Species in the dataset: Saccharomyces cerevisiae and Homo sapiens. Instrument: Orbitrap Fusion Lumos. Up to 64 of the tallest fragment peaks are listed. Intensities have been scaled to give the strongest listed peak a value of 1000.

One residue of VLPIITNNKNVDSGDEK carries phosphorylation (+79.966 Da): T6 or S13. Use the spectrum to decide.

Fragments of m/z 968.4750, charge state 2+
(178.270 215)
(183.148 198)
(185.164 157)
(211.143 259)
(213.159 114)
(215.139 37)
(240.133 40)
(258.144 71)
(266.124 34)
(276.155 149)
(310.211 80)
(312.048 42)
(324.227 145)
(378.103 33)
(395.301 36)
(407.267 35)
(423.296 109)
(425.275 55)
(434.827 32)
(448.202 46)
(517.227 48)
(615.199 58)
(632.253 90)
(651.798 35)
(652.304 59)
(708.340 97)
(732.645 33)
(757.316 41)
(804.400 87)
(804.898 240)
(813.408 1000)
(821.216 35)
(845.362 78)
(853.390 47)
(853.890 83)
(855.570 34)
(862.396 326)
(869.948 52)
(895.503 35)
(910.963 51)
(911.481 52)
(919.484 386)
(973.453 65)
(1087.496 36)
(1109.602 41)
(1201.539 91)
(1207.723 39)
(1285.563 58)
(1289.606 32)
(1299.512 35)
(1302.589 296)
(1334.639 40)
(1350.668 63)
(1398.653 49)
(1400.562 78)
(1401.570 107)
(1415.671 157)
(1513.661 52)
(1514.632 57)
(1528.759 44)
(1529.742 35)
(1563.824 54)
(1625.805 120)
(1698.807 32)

The modified residue is S13: VLPIITNNKNVDS(+79.97)GDEK. It is S13, and not T6, that fits y5 at 615.199 and y11 at 1299.512.

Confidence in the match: 99%
Peak labels:
* 813.408 = y15-H3PO4²⁺
* 919.484 = precursor-H3PO4²⁺
* 862.396 = y15²⁺
* 1302.589 = y12-H3PO4
* 211.143 = internal LP
* 183.148 = internal LP-CO
* 185.164 = a2
* 1415.671 = y13-H3PO4
* 276.155 = y2
* 324.227 = internal LPI
* 1625.805 = y15-H3PO4
* 213.159 = b2
* 423.296 = b4
* 1401.570 = y12+i
* 708.340 = y13-H3PO4²⁺
* 1201.539 = y11-H3PO4
* 632.253 = y6-H3PO4
* 853.890 = y15-H2O²⁺+i
* 310.211 = b3
* 1400.562 = y12
* 845.362 = y8-H3PO4
* 258.144 = y2-H2O
* 973.453 = y9-H3PO4
* 615.199 = y5
* 425.275 = internal PIIT
* 869.948 = y16-H3PO4²⁺
* 517.227 = y5-H3PO4
* 853.390 = y15-H2O²⁺
* 448.202 = y4
* 215.139 = internal IT
* 1087.496 = y10-H3PO4
* 395.301 = a4
* 651.798 = y12-H3PO4²⁺
* 1299.512 = y11